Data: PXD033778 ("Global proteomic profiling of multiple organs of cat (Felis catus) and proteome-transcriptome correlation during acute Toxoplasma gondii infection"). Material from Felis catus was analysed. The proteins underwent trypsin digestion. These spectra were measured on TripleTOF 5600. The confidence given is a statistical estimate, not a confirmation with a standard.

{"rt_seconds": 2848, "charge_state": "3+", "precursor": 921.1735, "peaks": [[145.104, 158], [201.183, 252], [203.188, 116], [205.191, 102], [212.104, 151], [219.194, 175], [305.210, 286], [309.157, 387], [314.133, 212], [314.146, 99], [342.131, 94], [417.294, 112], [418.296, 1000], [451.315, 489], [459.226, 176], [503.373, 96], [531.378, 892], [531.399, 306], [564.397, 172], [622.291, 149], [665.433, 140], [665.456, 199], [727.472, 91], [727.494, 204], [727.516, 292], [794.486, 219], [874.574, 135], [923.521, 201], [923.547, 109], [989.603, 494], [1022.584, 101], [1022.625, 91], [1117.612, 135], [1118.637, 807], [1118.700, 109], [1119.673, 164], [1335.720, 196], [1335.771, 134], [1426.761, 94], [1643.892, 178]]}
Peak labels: 451.32 = y1 +K[iTRAQ8plex], 564.40 = y2 +L, 665.46 = y3 +T, 794.49 = y4 +E, 923.55 = y5 +E, 1022.58 = y6 +V, 1335.72 = y9 +PTD, 1643.89 = y12 +PPN, 418.30 = b1 +[iTRAQ8plex]-I, 531.38 = b2 +L, 727.49 = b4 +PV, 874.57 = b5 +F, 989.60 = b6 +D, 1118.64 = b7 +E, 1426.76 = b10 +PPN, 212.10 = PN internal, 314.13 = PTD internal, 305.21 = intact tag
Plausible peptides:
  [iTRAQ8plex]-ILPVFDEPPNPTDVEETLK[iTRAQ8plex]: 99%
Modifications: an iTRAQ 8-plex tag on the N-terminus and an iTRAQ 8-plex tag on K19 | Elemental formula: C112[13C]14H201N27[15N]2O39 | Calculated mass: 2760.5047 Da | Precursor error: -2.2 ppm | Intensity explained: 62% | Backbone bonds with an ion: 13 of 18 | Protein match: Tropomodulin 3 (TMOD3, A0ABI7ZNA3) | Location: 173-191 | Protein's organism: Felis catus